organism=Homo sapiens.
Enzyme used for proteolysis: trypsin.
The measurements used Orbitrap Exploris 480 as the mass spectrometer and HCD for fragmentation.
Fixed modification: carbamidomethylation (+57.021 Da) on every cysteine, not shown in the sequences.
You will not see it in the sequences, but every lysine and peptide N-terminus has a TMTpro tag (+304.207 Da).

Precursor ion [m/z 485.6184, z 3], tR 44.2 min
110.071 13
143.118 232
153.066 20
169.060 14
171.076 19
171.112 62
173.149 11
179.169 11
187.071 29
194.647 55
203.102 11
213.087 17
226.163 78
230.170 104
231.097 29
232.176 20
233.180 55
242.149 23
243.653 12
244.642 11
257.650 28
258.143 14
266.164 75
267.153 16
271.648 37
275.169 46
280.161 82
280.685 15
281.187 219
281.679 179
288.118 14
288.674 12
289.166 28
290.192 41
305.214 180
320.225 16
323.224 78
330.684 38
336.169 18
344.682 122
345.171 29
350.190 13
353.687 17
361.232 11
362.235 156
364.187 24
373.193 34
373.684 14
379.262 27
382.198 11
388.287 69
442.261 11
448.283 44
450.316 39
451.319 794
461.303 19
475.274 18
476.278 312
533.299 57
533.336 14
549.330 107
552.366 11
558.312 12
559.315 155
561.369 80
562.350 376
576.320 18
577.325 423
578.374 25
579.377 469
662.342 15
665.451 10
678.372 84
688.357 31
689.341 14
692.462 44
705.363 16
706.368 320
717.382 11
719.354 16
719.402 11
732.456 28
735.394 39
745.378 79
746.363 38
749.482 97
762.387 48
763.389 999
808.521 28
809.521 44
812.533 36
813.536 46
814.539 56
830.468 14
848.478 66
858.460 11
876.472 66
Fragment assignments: 451.319 y1 +K; 226.163 y1(2+); 579.377 y2 +Q; 290.192 y2(2+); 692.462 y3 +L; 749.482 y4 +G; 362.235 b1 +G; 476.278 b2 +N; 577.325 b3 +T; 706.368 b4 +E; 763.389 b5 +G; 876.472 b6 +L; 561.369 y2-18; 562.350 y2-17; 281.679 y2-17(2+); 732.456 y4-17; 559.315 b3-18; 688.357 b4-18; 689.341 b4-17; 745.378 b5-18; 746.363 b5-17; 858.460 b6-18; 448.283 a2; 549.330 a3; 678.372 a4; 735.394 a5; 848.478 a6; 143.118 internal GL-28; 169.060 internal EG-18; 171.112 internal GL; 187.071 internal EG; 203.102 internal TE-28; 213.087 internal TE-18; 231.097 internal TE; 242.149 internal LQ; 288.118 internal TEG; 305.214 cleaved tag
Matches:
#1 GNTEGLQK | 99%
Monoisotopic mass: 1453.8386 Da
Explained intensity: 74%
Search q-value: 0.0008
Protein: Apolipoprotein A-IV (APOA4, P06727)
Location: 280-287
Residues whose order the peaks leave open: none